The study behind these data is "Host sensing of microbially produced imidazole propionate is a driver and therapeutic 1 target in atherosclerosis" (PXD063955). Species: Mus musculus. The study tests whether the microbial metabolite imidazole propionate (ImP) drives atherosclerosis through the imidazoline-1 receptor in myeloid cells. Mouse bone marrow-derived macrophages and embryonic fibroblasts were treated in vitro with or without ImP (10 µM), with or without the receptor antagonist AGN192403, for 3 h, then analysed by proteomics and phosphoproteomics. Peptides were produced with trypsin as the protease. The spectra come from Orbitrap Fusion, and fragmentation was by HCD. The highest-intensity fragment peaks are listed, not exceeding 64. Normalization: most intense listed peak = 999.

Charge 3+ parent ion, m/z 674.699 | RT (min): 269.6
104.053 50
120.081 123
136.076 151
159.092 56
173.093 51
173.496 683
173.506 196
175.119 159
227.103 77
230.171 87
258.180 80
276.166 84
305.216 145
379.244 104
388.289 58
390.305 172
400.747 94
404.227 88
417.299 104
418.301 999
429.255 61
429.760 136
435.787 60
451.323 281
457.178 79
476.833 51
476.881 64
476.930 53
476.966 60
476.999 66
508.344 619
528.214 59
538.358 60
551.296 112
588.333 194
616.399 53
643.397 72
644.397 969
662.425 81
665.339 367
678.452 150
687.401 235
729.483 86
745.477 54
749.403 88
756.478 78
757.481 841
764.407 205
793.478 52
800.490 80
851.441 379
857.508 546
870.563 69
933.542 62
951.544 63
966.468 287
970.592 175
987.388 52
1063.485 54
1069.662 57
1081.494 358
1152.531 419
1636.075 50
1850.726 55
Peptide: [TMTpro]-IPELLADDSVNFQTR
Confidence: 0.99
Competing matches: none close
Mods: a TMTpro tag on the N-terminus; Chemical formula: C83[13C]7H145N21[15N]2O29; Matched intensity: 52%; Bonds covered: 13 of 14; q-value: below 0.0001; Measured neutral mass: 2021.075 Da; Order taken from the database: P2-E3
Assigned peaks:
120.081: imm F
175.119: y1
227.103: PE internal
276.166: y2
305.216: cleaved tag
390.305: a1
404.227: y3
418.301: b1
551.296: y4
616.399: a3
644.397: b3
665.339: y5
729.483: a4
757.481: b4
764.407: y6
851.441: y7
870.563: b5
966.468: y8
1063.485: y9-H2O
1081.494: y9
1152.531: y10